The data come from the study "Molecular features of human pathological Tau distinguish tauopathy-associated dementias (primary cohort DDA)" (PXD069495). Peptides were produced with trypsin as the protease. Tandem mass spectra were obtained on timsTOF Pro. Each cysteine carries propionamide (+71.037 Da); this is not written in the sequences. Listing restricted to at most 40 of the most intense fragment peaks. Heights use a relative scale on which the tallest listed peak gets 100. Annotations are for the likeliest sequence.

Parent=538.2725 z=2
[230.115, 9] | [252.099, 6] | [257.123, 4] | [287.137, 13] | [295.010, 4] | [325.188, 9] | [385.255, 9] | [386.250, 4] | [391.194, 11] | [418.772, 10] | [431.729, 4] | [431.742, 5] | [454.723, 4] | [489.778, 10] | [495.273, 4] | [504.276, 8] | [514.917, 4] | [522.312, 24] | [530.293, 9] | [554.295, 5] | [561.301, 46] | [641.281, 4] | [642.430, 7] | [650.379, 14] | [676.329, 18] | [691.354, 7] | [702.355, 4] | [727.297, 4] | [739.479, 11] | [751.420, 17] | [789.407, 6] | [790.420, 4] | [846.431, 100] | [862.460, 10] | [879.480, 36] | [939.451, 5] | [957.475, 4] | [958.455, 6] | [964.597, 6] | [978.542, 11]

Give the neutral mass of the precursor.
The expression (m/z − 1.00728) × 2 evaluates to 1074.530 Da.

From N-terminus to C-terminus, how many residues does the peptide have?
Residues: 10.

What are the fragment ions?
y3 +SER 391.194, y4 +L 504.276, y5 +G 561.301, y6 +D 676.329, y7 +L 789.407, y8 +G 846.431, b2 +TQ 230.115, b3 +G 287.137, y9-NH3 957.475

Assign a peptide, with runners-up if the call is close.
#1 TQGLDGLSER [99%]

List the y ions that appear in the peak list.
y3, y4, y5, y6, y7 and y8.

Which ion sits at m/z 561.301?
It is y5 at m/z 561.301: the last 5 residues (GLSER), charge 1+.

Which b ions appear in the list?
b2 and b3.